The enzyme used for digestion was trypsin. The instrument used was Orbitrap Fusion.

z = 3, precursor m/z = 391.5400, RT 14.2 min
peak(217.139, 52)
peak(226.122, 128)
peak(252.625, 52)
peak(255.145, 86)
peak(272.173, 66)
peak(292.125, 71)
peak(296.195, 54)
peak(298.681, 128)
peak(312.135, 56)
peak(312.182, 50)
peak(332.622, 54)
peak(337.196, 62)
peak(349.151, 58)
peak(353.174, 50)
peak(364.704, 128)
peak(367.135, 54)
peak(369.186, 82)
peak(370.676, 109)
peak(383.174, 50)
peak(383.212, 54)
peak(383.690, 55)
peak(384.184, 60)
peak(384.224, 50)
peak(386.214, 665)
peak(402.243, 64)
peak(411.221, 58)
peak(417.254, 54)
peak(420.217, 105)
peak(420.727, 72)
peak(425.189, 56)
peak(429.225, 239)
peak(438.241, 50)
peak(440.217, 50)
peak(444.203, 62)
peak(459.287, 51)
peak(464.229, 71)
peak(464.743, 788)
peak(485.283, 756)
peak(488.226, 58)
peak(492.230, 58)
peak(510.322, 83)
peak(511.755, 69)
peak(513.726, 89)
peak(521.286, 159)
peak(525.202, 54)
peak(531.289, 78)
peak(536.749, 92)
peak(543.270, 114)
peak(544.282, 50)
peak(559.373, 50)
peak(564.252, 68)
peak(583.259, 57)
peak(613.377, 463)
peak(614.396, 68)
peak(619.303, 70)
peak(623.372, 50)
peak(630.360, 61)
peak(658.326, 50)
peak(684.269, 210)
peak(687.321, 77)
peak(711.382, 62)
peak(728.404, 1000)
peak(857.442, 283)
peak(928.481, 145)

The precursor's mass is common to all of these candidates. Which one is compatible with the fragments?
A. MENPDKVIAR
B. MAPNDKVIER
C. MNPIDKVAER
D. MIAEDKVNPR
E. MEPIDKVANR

D
Ion types: b and y; matched: 2 for A, 1 for B, 1 for C, 11 for D and 1 for E.

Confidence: 99%
Fragment assignments: 272.173: y2; 386.214: y3; 485.283: y4; 613.377: y5; 728.404: y6; 364.704: y6++; 857.442: y7; 429.225: y7++; 928.481: y8; 464.743: y8++; 521.286: y9++; 255.145: y2-NH3; 369.186: y3-NH3; 298.681: y5-NH3++; 711.382: y6-NH3; 420.217: y7-H2O++; 217.139: a2